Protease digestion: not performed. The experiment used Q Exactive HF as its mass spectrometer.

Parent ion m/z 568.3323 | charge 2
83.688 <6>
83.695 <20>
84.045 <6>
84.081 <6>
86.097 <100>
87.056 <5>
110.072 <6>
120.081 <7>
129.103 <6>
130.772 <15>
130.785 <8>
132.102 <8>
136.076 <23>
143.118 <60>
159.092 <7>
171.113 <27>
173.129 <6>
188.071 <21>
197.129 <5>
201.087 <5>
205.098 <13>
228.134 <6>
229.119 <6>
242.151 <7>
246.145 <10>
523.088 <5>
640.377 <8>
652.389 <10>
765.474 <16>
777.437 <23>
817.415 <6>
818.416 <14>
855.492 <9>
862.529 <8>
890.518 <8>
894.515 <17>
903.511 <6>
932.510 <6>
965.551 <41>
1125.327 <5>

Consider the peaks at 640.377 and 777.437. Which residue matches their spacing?
Taking the difference yields 137.060, in agreement with histidine (H), residue mass 137.059.

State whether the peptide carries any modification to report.
No modification to report.

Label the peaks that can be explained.
y1 +L (132.102), y2 +N (246.145), y5 +RHL (652.389), y6 +L (765.474), y7 +E (894.515), y8 +A (965.551), b2 +GL (171.113), b3 +A (242.151), b6 +ELR (640.377), b7 +H (777.437), b8 +L (890.518), y2-H2O (228.134), y2-NH3 (229.119), a2 (143.118), a8 (862.529), int. AE (201.087), immonium E-H2O (84.045), immonium L/I (86.097), immonium N (87.056), immonium H (110.072)

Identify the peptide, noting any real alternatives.
GLAELRHLNL (secure)

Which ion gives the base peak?
Peak at m/z 86.097, assigned immonium L/I: the immonium ion of leucine or isoleucine.

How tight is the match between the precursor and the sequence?
The m/z calculates to 568.3327, so the error is -0.8 ppm.

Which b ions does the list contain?
b2, b3, b6, b7 and b8.